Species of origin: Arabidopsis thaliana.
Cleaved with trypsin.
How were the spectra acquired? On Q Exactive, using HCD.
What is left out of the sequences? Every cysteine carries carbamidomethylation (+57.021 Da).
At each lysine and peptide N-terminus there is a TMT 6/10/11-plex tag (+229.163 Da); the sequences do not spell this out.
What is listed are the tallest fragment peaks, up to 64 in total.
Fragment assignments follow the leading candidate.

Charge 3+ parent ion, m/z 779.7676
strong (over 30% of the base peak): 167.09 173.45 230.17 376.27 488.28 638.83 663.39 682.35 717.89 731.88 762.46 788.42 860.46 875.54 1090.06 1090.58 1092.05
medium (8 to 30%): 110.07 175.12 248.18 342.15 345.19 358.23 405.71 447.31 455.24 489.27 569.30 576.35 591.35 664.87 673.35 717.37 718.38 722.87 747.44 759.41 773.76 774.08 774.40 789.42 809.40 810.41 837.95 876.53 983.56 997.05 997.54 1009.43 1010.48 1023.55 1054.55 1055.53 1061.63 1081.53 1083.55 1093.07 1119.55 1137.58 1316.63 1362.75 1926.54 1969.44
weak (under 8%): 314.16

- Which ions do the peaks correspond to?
  b7 2+ = 638.83 | b5 2+ = 488.28 | b8 2+ = 682.35 | cleaved tag = 230.17 | y5 = 762.46 | y4 = 663.39 | b9 2+ = 731.88 | b10 2+ = 788.42 | y1 = 376.27 | y6 = 875.54 | y2 = 447.31 | b8-H2O 2+ = 673.35 | y8 = 1061.63 | b9-H2O 2+ = 722.87 | y3 = 576.35 | b11 2+ = 837.95 | parent-NH3 3+ = 774.08 | y10 = 1362.75 | parent-H2O 3+ = 773.76 | y14 2+ = 997.05 | b1 = 345.19

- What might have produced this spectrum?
  DGKTDWDSVIVSEAK
Confidence in the match: confident, 98%
Could also be: none found

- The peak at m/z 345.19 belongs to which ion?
  The annotation at m/z 345.19 is b1, which stands for the first residue (D), charge 1+.

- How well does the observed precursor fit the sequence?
  The theoretical m/z is 779.7684, which gives an error of -1.0 ppm.

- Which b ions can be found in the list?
  b1, b5, b7, b8, b9, b10 and b11.